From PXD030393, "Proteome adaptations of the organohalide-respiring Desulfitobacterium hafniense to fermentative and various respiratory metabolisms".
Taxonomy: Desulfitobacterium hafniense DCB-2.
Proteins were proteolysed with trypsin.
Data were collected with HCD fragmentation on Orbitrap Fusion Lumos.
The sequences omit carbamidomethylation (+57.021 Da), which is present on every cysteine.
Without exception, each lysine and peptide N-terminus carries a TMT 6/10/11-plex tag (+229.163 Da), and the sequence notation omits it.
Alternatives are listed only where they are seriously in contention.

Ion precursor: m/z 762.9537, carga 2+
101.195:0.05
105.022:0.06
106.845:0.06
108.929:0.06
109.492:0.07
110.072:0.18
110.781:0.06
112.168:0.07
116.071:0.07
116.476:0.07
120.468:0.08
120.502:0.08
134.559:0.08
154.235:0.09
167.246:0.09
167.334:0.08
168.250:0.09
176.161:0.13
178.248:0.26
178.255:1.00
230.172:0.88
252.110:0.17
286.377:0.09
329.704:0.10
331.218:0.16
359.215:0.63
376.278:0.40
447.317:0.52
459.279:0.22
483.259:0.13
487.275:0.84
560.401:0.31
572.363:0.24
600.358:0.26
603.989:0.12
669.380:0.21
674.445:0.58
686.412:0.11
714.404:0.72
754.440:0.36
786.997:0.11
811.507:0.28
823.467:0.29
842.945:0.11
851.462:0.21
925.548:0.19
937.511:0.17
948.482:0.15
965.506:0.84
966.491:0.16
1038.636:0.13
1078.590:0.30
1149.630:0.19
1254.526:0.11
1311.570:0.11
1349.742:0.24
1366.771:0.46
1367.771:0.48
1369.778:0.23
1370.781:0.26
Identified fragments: 376.278 y1+; 447.317 y2+; 560.401 y3+; 674.445 y4+; 811.507 y5+; 925.548 y6+; 1038.636 y7+; 359.215 b1+; 487.275 b2+; 600.358 b3+; 714.404 b4+; 851.462 b5+; 965.506 b6+; 483.259 b6++; 1078.590 b7+; 1149.630 b8+; 948.482 b6-NH3+; 331.218 a1+; 459.279 a2+; 572.363 a3+; 686.412 a4+; 823.467 a5+; 937.511 a6+; 754.440 prec-NH3++; 252.110 NH internal; 110.072 immonium H; 230.172 intact tag
Best match: EQLNHNIAK (99%)
PTMs: only the fixed ones
Molecular formula: C61[13C]8H115N17[15N]2O19
Precursor mass error: +6.7 ppm
Cleavages seen: 8 of 8
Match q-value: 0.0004
Source protein: DNA-binding ferritin-like protein (Dps family) (Dhaf_1681, B8FPR3)
Protein's organism: Desulfitobacterium hafniense
Observed mass: 1523.893 Da
Residues the ladder does not order: none